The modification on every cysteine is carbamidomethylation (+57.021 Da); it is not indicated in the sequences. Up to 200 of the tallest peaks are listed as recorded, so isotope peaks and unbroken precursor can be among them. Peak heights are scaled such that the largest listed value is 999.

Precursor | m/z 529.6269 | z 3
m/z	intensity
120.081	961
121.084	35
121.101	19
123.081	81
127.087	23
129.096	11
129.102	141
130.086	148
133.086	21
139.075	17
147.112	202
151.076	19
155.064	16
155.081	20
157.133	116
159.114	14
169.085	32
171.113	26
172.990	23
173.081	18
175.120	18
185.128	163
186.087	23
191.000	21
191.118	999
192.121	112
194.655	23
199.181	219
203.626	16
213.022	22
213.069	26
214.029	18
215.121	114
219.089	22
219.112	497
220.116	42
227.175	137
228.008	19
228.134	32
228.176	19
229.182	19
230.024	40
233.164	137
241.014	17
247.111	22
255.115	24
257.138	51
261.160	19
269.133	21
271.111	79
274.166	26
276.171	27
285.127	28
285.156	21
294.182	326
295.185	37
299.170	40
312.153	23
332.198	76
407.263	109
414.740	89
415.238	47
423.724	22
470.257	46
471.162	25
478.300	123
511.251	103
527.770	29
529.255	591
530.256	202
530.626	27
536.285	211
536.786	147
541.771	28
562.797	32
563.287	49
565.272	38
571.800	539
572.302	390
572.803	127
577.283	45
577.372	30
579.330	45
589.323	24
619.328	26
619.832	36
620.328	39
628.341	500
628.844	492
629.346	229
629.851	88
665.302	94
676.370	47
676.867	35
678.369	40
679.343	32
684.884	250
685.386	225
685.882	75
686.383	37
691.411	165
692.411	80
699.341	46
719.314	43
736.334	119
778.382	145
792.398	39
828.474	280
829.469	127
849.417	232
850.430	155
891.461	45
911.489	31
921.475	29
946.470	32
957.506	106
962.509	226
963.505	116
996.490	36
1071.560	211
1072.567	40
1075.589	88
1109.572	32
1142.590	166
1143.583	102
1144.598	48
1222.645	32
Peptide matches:
- AFILANEHNVALFK, 99%
PTMs: none
Formula: C75H115N19O19
Calculated monoisotopic mass: 1585.8617 Da
Error: -1.8 ppm
Bonds covered: 12 of 13
Protein: Importin-5 (IPO5, O00410)
Residues the ladder does not order: A1-F2
Fragment assignments:
| m/z | ion |
|---|---|
| 191.12 | a2 |
| 120.08 | immonium F |
| 571.80 | y10++ |
| 628.34 | y11++ |
| 219.11 | b2 |
| 628.84 | y11++ 13C |
| 572.30 | y10++ 13C |
| 294.18 | y2 |
| 828.47 | y7 |
| 684.88 | y12++ |
| 629.35 | y11++ 13C2 |
| 685.39 | y12++ 13C |
| 199.18 | int(IL-CO) |
| 536.29 | y9++ |
| 1071.56 | y9 |
| 147.11 | y1 |
| 1142.59 | y10 |
| 691.41 | y6 |
| 185.13 | int(LA) |
| 130.09 | y1-NH3 |
| 536.79 | y9++ 13C |
| 129.10 | y1-H2O |
| 233.16 | int(FI-CO) |
| 227.18 | int(IL) |
| 572.80 | y10++ 13C2 |
| 478.30 | y4 |
| 157.13 | int(LA-CO) |
| 192.12 | a2 13C |
| 407.26 | y3 |
| 957.51 | y8 |
| 414.74 | y7++ |
| 629.85 | y11++ 13C3 |
| 692.41 | y6 13C |
| 332.20 | b3 |
| 685.88 | y12++ 13C2 |
| 563.29 | y10-NH3++ |
| 676.37 | y12-NH3++ |
| 415.24 | y7++ 13C |
| 470.26 | y8-H2O++ |
| 220.12 | b2 13C |
| 299.17 | int(LAN) |
| 1072.57 | y9 13C |
| 295.19 | y2 13C |
| 686.38 | y12++ 13C3 |
| 619.83 | y11-NH3++ |
| 121.08 | immonium F 13C |
| 676.87 | y12-NH3++ 13C |
| 562.80 | y10-H2O++ |
| 1109.57 | b10 |
| 577.37 | y5 |
| 527.77 | y9-NH3++ |
| 276.17 | y2-H2O |
| 619.33 | y11-H2O++ |
| 171.11 | int(VA) |
| 186.09 | int(AN) |
| 285.16 | int(NVA) |
| 228.18 | int(IL) 13C |
| 261.16 | int(FI) |

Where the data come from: The sample material stems from Homo sapiens. Acquired with HCD fragmentation.